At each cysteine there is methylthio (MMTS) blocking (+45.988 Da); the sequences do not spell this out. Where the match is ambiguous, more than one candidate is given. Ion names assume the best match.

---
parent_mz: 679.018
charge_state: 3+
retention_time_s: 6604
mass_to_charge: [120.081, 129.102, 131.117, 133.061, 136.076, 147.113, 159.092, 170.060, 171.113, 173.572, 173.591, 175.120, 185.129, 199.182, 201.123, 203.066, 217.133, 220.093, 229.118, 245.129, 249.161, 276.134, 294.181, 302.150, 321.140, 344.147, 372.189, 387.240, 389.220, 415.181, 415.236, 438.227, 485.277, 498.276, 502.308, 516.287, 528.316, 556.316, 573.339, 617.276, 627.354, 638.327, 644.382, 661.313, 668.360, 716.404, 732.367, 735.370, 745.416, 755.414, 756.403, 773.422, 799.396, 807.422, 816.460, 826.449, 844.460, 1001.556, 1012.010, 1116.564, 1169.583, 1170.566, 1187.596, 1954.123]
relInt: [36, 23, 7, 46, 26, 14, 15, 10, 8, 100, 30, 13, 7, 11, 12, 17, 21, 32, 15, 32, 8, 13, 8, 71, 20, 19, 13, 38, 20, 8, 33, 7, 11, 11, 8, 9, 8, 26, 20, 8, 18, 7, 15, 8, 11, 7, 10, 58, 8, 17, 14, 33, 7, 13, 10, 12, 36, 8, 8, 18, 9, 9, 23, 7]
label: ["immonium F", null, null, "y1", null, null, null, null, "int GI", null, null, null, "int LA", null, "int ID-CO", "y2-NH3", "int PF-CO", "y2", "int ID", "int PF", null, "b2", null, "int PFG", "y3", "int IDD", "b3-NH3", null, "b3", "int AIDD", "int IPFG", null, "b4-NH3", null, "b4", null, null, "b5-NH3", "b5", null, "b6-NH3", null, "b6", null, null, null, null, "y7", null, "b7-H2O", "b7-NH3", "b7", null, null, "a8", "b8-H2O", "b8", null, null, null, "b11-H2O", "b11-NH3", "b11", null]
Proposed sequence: QFLLAAEAIDDIPFGITSN, probability 0.99
Formula: C93H143N21O30
Explained intensity: 62%
Backbone bonds with an ion: 12 of 18
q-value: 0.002
Protein: Protein disulfide-isomerase (P4hb, P09103)
Taxon: Mus musculus
Order not shown by the fragments: Q1-F2, I9-D11, P13-I16

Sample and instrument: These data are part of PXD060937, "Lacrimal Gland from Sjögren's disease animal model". Species sampled: Mus musculus. Peptides were generated by digestion with trypsin. Acquisition details: instrument Orbitrap Fusion ETD, fragmentation HCD.